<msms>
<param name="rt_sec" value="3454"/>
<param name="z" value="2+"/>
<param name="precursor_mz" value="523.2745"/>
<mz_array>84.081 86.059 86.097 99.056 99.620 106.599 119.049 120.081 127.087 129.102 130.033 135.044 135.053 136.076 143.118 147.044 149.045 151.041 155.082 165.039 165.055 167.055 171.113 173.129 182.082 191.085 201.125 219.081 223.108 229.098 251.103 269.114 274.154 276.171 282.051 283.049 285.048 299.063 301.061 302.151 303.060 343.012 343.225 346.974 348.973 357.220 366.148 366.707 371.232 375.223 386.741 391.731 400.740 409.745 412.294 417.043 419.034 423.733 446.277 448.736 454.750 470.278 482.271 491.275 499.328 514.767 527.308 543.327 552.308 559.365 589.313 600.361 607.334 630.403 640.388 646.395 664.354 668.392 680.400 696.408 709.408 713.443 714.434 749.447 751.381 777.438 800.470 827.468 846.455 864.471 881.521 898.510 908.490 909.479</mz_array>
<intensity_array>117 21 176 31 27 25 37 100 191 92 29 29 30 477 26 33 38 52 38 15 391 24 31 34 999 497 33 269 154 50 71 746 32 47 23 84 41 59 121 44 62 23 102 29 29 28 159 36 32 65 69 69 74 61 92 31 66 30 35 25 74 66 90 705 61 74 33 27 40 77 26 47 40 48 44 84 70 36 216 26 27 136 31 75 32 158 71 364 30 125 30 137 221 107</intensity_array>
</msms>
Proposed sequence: M[Oxidation]AFKLGLSY
Confidence: confident
Modified residues: oxidation on M1
Monoisotopic mass: 1044.5314 Da
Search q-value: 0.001
Protein match: DNA-dependent protein kinase catalytic subunit (PRKDC, P78527)
Residues: 754-762
Species: Homo sapiens
Neutral mass: 1044.534 Da
Order taken from the database: none
Peak identities:
84.081 → imm(K-17)
86.097 → imm(L/I)
120.081 → imm(F)
136.076 → imm(Y)
143.118 → internal LG-28
155.082 → b2-64
171.113 → internal LG
173.129 → internal LS-28
182.082 → y1
191.085 → a2
201.125 → internal LS
219.081 → b2
251.103 → y2-18
269.114 → y2
276.171 → internal FK
302.151 → b3-64
366.148 → b3
371.232 → internal LGLS
412.294 → internal KLGL
423.733 → b8-18^2+
446.277 → internal FKLG
491.275 → precursor-64^2+
514.767 → precursor-17^2+
552.308 → y5
589.313 → b5-18
607.334 → b5
664.354 → b6
680.400 → y6
713.443 → b7-64
749.447 → a7
777.438 → b7
800.470 → b8-64
827.468 → y7
846.455 → b8-18
864.471 → b8
898.510 → y8

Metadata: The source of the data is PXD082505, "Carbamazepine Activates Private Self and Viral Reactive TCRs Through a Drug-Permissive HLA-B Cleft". organism=Homo sapiens. Recorded for this sample: strain: 721.221 B-lymphoblastoid cell line (monoallelic HLA); material: cells; genotype: HLA-B*15:02; treatment: no drug; extract: HLA class I-bound peptides (W6/32 immunoprecipitation, acid elution). No protease was added before measurement. MS2 spectra: HCD, acquired on Orbitrap Fusion.